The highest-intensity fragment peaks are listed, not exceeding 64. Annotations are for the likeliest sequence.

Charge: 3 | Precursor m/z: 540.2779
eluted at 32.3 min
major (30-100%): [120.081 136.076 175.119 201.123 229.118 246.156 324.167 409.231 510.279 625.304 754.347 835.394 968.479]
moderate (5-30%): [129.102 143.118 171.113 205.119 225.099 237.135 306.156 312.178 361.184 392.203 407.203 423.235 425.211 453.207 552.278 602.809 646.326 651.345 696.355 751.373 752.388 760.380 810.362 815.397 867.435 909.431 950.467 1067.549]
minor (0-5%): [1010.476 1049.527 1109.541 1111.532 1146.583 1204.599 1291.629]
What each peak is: 201.123 = a2+, 175.119 = y1+, 409.231 = y3+, 968.479 = y8+, 229.118 = b2+, 510.279 = y4+, 324.167 = internal VSH, 625.304 = y5+, 754.347 = y6+, 1067.549 = y9+, 225.099 = internal SH, 552.278 = b5+, 867.435 = y7+, 205.119 = y3++, 752.388 = b7+, 760.380 = y13++, 237.135 = internal HV, 602.809 = y10++, 312.178 = y2+, 751.373 = y13-H2O++, 453.207 = internal EVSH, 306.156 = internal VSH-H2O, 423.235 = internal VSHV, 651.345 = b6+, 646.326 = y11++, 425.211 = y7-H2O++, 950.467 = y8-H2O+, 392.203 = y3-NH3+, 1109.541 = b10+, 1049.527 = y9-H2O+, 1291.629 = y11+, 1204.599 = y10+
Proposed peptide: VEVSHVTLEDTPHR 0.99
PTMs: none
Molecular formula: C69H111N21O24
Monoisotopic mass: 1617.8111 Da
Intensity explained: 70%
Bonds covered: 13 of 13
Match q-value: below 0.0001
Protein match: Zinc finger CCCH domain-containing protein 13 (Zc3h13, E9Q784)
Residues: 1233-1246
Observed mass: 1617.812 Da

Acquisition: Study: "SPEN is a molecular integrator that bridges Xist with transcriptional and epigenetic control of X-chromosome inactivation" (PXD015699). The sample was obtained from Mus musculus. Sample conditions: material: nuclear extract; extract: GFP-trap immunoprecipitate. Enzyme: trypsin. MS/MS on Q Exactive HF-X, fragmentation by HCD.